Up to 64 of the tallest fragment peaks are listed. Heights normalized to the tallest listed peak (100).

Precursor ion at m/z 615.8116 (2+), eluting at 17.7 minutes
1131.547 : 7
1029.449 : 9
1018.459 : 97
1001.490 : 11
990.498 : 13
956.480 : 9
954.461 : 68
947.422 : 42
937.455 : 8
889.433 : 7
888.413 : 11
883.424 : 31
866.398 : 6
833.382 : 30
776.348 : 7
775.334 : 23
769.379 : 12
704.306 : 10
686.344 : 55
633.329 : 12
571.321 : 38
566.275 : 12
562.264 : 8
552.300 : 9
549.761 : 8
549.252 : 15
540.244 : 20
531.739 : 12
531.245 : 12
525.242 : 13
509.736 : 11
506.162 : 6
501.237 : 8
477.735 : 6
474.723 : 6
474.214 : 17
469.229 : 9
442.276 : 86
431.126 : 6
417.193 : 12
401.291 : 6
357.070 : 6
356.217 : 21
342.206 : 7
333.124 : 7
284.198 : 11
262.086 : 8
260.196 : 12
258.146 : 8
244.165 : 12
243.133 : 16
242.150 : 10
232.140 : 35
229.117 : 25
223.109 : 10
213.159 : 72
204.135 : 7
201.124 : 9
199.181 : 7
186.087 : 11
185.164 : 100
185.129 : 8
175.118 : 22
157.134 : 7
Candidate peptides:
1. VLANM[Oxidation]DEPIGR, probability 99%
Formula: C51H87N15O18S
Calculated monoisotopic mass: 1229.6074 Da
Explained intensity: 66%
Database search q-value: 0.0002
Assigned peaks:
* 157.134 = internal LA-28
* 175.118 = y_1
* 185.129 = internal LA
* 185.164 = a_2
* 186.087 = internal AN
* 213.159 = b_2
* 232.140 = y_2
* 262.086 = internal NM[Oxidation]
* 284.198 = b_3
* 333.124 = internal ANM[Oxidation]
* 417.193 = y_7^2
* 442.276 = y_4
* 474.214 = y_8^2
* 477.735 = y_9-64^2
* 509.736 = y_9^2
* 566.275 = y_10^2
* 571.321 = y_5
* 686.344 = y_6
* 769.379 = y_7-64
* 833.382 = y_7
* 883.424 = y_8-64
* 947.422 = y_8
* 954.461 = y_9-64
* 1018.459 = y_9
* 1131.547 = y_10

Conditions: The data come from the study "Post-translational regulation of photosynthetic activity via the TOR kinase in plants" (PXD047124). The biological material was derived from Nicotiana benthamiana. Sample conditions: material: leaf; treatment: biotin labelling; time: 30 min; extract: streptavidin enrichment of biotinylated proteins. enzyme=trypsin. Spectra were recorded on Q Exactive using HCD fragmentation.